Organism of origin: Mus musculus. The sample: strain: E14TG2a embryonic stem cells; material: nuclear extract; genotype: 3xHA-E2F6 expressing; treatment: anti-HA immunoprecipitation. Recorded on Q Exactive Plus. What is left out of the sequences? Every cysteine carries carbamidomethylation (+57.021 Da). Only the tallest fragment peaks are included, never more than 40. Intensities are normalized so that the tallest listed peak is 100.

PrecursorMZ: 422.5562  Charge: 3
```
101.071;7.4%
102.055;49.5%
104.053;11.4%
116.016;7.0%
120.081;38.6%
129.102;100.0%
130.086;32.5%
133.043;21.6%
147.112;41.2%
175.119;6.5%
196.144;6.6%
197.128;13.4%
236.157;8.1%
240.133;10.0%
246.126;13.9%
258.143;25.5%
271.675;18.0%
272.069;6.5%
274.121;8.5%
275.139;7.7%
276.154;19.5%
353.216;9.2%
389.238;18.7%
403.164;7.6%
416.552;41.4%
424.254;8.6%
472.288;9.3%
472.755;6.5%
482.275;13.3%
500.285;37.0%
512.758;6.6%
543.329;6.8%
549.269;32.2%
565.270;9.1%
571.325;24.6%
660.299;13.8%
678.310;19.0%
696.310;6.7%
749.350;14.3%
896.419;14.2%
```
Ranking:
* QLKFAECLEK, 99%
Chemical formula: C56H92N14O17S
Explained intensity: 80%
Source protein: Serine/arginine repetitive matrix protein 1 (Srrm1, Q52KI8)
Measured neutral mass: 1264.647 Da
Order not fixed by the main ion series: Q1-L2
Labelled peaks: 101.07 a1, 102.06 immonium E, 120.08 immonium F, 129.10 y1-H2O, 130.09 y1-NH3, 133.04 immonium C(cam), 147.11 y1, 246.13 internal-CL-CO, 258.14 y2-H2O, 274.12 internal-CL, 275.14 y4^2+, 276.15 y2, 353.22 b3-NH3, 389.24 y3, 403.16 internal-ECL, 416.55 prec-H2O^3+, 500.29 b4-NH3, 512.76 y8^2+, 549.27 y4, 571.33 b5-NH3, 660.30 y5-H2O, 678.31 y5, 749.35 y6, 896.42 y7